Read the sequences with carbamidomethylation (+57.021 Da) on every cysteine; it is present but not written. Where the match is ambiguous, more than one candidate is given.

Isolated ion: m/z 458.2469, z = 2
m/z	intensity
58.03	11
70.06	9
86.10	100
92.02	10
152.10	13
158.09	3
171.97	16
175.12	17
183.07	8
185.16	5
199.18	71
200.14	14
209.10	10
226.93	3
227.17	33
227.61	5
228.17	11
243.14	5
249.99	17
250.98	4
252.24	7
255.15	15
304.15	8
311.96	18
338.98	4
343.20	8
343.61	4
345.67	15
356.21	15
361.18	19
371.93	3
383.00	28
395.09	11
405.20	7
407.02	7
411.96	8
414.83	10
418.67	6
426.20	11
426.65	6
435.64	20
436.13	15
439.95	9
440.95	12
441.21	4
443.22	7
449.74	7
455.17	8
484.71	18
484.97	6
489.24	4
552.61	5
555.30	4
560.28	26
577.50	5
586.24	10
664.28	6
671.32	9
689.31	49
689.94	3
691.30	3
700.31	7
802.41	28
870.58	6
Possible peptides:
1. ILEAQGER - near certain
Chemical formula: C38H66N12O14 | Precursor error: -3.2 ppm | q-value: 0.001 | Organism: Haloferax mediterranei | Peptide ends: one end was not made by the enzyme | Residues whose order the peaks leave open: G6-E7
Marked peaks: Imm-L/I = 86.10, y1+ = 175.12, a2+ = 199.18, b2+ = 227.17, b3+ = 356.21, y3+ = 361.18, p-NH3++ = 449.74, y4+ = 489.24, y5+ = 560.28, y6-H2O+ = 671.32, y6+ = 689.31, y7+ = 802.41

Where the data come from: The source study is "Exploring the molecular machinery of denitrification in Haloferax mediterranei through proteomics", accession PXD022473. The material is from Haloferax mediterranei ATCC 33500. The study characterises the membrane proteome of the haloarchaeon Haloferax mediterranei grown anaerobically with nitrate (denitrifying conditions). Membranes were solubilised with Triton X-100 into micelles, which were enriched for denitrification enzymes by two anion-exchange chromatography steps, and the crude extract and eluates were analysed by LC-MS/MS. The sample: strain: R-4 (ATCC 33500); material: membrane fraction (detergent micelles); genotype: wild type; treatment: anaerobic with 50 mM nitrate (denitrifying); time: 6 days anaerobic incubation; medium: 20% salt water with 0.5% yeast extract; extract: Triton X-100 solubilised membrane proteins; method: reversed-phase peptide LC, positive ESI QTOF, Auto MS/MS. Proteins were proteolysed with trypsin. The peptide ions were fragmented by CID.